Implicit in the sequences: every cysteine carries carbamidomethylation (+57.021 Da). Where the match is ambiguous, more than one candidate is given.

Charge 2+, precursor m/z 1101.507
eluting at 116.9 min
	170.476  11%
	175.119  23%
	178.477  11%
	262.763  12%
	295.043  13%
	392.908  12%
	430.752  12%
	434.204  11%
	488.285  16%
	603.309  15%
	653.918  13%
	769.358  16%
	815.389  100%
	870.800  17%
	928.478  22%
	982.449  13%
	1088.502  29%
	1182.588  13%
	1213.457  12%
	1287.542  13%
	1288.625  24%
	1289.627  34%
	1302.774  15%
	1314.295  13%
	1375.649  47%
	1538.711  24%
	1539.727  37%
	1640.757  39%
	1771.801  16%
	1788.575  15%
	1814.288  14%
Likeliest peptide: GSLSSMTYSSLCIPDDIAER [fairly confident]
Modifications: only the fixed ones | Formula: C91H148N24O35S2 | Calculated mass: 2200.9980 Da | Neutral mass: 2200.999 Da | Order not shown by the fragments: G1-T7, S10-L11, P14-D15, I17-E19
Fragment ions: 175.12 -> y1, 488.29 -> y4, 603.31 -> y5, 815.39 -> y7, 928.48 -> y8, 1088.50 -> y9, 1288.63 -> y11, 1375.65 -> y12, 1538.71 -> y13, 1289.63 -> y11 iso1, 1539.73 -> y13 iso1

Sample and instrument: The sample was obtained from Sparus aurata. Sample conditions: material: skin mucus; treatment: hypoxia. The proteins were cleaved with trypsin. Acquisition was done on Q Exactive.